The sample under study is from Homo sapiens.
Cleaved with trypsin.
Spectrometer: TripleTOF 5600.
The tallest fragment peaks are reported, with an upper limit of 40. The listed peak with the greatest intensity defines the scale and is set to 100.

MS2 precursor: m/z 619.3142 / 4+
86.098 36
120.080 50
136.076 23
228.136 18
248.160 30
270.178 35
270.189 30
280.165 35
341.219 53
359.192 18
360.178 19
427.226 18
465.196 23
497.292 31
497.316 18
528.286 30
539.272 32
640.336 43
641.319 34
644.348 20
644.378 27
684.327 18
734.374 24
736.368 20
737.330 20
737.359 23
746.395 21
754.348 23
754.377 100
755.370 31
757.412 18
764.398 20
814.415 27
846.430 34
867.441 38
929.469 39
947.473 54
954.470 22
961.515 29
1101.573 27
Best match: VGLVQFSDTPVTEFSLNTYQTK (high, 99%)
Modified residues: none
Molecular formula: C112H172N26O37
Matched intensity: 66%
Backbone bonds with an ion: 12 of 21
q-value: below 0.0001
Source protein: Collagen alpha-3(VI) chain (COL6A3, P12111)
Protein positions: 678-699
Observed mass: 2473.228 Da
Peak assignments: imm L/I at 86.098 | imm F at 120.080 | imm Y at 136.076 | y2 at 248.160 | b3 at 270.178 | int(LVQ) at 341.219 | y3-NH3 at 359.192 | int(TEFS) at 465.196 | b5 at 497.316 | y4 at 539.272 | y5 at 640.336 | b6 at 644.378 | y6-H2O at 736.368 | y6-NH3 at 737.359 | y6 at 754.377 | y13-H2O 2+ at 755.370 | y13 2+ at 764.398 | b8 at 846.430 | y7 at 867.441 | b9-H2O at 929.469 | b9 at 947.473 | y8 at 954.470 | y9 at 1101.573